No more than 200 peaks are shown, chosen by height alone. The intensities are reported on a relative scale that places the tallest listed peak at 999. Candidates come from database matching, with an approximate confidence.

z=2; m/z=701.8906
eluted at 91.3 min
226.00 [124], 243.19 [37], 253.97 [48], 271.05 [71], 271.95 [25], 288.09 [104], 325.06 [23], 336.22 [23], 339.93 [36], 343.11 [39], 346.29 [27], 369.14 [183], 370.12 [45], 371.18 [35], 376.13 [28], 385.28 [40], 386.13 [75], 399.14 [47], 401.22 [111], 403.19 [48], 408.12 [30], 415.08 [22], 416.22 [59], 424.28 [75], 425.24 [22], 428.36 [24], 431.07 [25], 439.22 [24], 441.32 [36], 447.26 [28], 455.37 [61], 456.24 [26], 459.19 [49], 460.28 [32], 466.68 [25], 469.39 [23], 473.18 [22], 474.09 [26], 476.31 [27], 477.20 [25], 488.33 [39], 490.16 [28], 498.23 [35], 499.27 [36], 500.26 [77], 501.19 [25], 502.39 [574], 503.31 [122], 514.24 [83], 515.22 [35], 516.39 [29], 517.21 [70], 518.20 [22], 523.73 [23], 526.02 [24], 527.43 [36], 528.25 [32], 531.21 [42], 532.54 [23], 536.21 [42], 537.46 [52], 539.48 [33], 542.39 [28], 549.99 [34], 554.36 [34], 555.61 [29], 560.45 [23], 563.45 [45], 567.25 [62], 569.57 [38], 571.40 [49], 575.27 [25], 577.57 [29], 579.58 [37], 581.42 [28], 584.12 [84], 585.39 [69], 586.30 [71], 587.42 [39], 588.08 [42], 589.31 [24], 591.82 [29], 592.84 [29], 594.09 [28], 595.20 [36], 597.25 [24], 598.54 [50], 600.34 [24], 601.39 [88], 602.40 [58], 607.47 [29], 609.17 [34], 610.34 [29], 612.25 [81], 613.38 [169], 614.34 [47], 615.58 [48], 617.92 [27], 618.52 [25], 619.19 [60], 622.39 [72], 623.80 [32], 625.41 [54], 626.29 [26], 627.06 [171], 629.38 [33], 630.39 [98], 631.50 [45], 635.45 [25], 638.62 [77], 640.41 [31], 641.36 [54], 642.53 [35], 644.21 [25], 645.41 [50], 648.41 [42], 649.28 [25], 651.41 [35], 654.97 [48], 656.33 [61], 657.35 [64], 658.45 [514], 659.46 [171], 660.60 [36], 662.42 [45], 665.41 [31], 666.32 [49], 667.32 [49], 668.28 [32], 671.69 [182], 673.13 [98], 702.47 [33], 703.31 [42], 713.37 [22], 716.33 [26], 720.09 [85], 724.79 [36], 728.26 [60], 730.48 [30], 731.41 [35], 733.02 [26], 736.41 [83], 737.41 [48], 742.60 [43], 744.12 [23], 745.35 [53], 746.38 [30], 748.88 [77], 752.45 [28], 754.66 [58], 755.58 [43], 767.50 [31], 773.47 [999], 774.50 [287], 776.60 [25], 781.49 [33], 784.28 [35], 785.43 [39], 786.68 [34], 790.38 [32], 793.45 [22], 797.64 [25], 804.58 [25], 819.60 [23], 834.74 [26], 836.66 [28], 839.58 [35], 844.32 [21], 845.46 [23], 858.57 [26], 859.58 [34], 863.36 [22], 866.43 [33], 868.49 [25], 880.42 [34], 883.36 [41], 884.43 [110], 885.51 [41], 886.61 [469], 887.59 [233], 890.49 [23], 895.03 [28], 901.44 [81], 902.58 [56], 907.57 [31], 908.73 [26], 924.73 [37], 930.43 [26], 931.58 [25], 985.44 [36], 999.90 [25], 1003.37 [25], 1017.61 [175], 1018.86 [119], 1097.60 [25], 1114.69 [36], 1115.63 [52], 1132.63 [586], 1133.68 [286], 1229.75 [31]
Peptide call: K(carb)VDMLDGVTILR [85%]; alternatively something else [15%]
Modified residues: carbamylation on K1; Monoisotopic mass: 1401.7650 Da; Observed mass: 1401.767 Da; Residues the ladder does not order: K1-V2, L11-R12
Annotated peaks: 243.19: a2 | 288.09: y2 | 369.14: b3-NH3 | 370.12: b3-NH3 isotope | 401.22: y3 | 499.27: b4-H2O | 502.39: y4 | 503.31: y4 isotope | 601.39: y5 | 612.25: b5-H2O | 613.38: b5-NH3 | 614.34: b5-NH3 isotope | 630.39: b5 | 631.50: b5 isotope | 658.45: y6 | 659.46: y6 isotope | 745.35: b6 | 746.38: b6 isotope | 773.47: y7 | 774.50: y7 isotope | 884.43: b8-NH3 | 885.51: b8-NH3 isotope | 886.61: y8 | 887.59: y8 isotope | 901.44: b8 | 902.58: b8 isotope | 985.44: b9-NH3 | 1017.61: y9 | 1097.60: b10-H2O | 1132.63: y10 | 1133.68: y10 isotope

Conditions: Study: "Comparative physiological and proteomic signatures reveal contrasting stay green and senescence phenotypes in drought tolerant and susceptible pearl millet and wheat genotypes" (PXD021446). The study covers Triticum aestivum and [Pennisetum] glaucum subsp. monodii. Conditions of this sample: extract: total protein, SDS-PAGE pre-fractionated, in-gel tryptic digest. The peptides result from digestion with trypsin. Acquisition details: instrument LTQ Orbitrap Elite, fragmentation CID. Expect fragment mass errors of up to 0.5 m/z.